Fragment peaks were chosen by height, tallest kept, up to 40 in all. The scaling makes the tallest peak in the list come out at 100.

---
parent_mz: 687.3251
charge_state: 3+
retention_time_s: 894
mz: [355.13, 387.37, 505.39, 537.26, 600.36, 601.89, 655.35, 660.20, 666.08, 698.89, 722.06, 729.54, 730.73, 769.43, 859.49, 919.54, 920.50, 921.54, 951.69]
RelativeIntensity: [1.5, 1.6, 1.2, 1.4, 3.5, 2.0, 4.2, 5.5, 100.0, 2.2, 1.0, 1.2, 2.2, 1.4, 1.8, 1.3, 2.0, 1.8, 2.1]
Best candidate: (tmt)-LAADEEENADNNM(ox)K(tmt) and a sodium ion in place of a proton (+21.982 Da), position not fixed by the fragments
How sure: 0.40
Interpreted peaks: b4 = 600.36, b10^2 = 655.35, y9^2 = 666.08, y10^2 = 730.73

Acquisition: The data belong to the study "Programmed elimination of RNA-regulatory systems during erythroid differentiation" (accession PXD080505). The study covers Homo sapiens and Mus musculus. Sample conditions: material: sorted blood reticulocytes; method: TMT multiplexed, SPS-MS3 with FAIMS; fraction: BPRP fraction 05. The digestion used trypsin. Fragmentation: CID. Fragment m/z values are accurate only to about 0.5.